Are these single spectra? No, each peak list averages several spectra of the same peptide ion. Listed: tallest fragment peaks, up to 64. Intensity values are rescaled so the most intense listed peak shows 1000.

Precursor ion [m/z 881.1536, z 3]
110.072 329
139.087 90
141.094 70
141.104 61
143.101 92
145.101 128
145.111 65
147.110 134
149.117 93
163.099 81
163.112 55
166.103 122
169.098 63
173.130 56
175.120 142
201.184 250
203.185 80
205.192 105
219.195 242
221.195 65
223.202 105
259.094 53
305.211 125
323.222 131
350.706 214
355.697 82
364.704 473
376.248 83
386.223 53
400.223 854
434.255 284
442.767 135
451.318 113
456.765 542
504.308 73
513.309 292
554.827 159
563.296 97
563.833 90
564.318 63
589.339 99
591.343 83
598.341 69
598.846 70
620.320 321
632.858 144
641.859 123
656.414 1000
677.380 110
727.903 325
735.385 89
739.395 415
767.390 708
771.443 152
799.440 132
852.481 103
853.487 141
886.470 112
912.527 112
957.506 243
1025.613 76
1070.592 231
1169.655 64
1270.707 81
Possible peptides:
* (itraq8)-AQSHAILTSSATVLADDPALTVR [99%]
Chemical formula: C107[13C]7H193N32[15N]O38
Bond coverage: 16 of 22
Protein match: Riboflavin biosynthesis protein RibD (ribD, P25539)
Protein positions: 185-207
Species: Escherichia coli
Order not shown by the fragments: S9-A11, P18-V22
Interpreted peaks:
110.072	immonium H
141.104	PA-CO internal
169.098	PA internal
175.120	y1
305.211	cleaved tag
355.697	b4-H2O^2
364.704	b4^2
376.248	b1
386.223	y7^2
400.223	b5^2
456.765	b6^2
504.308	b2
513.309	b7^2
554.827	b8-H2O^2
563.833	b8^2
591.343	b3
598.341	b9-H2O^2
598.846	b9-H2O^2 iso1
641.859	b10-H2O^2
656.414	y6
677.380	b11-H2O^2
727.903	b12-H2O^2
771.443	y7
799.440	b5
886.470	y8
912.527	b6
957.506	y9
1025.613	b7
1070.592	y10
1169.655	y11
1270.707	y12

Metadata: Sample organism: Escherichia coli. Ion dissociation was performed by HCD.